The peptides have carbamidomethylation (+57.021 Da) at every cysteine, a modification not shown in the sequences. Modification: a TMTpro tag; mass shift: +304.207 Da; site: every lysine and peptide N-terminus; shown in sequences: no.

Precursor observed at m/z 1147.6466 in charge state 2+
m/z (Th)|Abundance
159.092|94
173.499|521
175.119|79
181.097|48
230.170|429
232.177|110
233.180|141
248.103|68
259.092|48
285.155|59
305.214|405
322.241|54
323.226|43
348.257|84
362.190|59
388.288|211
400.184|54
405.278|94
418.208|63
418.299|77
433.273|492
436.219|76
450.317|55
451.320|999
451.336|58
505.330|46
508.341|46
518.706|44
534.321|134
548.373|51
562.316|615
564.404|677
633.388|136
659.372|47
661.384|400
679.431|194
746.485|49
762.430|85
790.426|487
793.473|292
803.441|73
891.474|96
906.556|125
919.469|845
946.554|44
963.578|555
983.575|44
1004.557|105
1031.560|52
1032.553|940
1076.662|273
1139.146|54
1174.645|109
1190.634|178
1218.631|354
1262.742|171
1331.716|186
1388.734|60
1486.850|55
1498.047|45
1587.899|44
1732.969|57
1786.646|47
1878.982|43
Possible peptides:
1) QEVEELWIGLNDLK (confident)
Monoisotopic mass: 2293.2815 Da
Mass error: -1.2 ppm
Matched intensity: 76%
Bond coverage: 13 of 13
Protein match: C-type mannose receptor 2 (Mrc2, Q4TU93)
Location: 434-447
Organism: Rattus norvegicus
Fragment assignments: 159.09 is immonium W, 259.09 is int EE, 285.16 is int GLN, 305.21 is tag ion, 400.18 is int GLND, 405.28 is a1, 433.27 is b1, 451.32 is y1, 534.32 is a2, 562.32 is b2, 564.40 is y2, 633.39 is a3, 661.38 is b3, 679.43 is y3, 762.43 is a4, 790.43 is b4, 793.47 is y4, 891.47 is a5, 906.56 is y5, 919.47 is b5, 946.55 is y6-NH3, 963.58 is y6, 1004.56 is a6, 1032.55 is b6, 1076.66 is y7, 1190.63 is a7, 1218.63 is b7, 1262.74 is y8, 1331.72 is b8, 1388.73 is b9, 1486.85 is y10-H2O, 1732.97 is y12

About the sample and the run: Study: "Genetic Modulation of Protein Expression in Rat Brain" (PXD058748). The specimen is from Rattus norvegicus. Experimental condition: material: whole brain. Digest: trypsin. Spectra were recorded on Orbitrap Fusion using HCD fragmentation.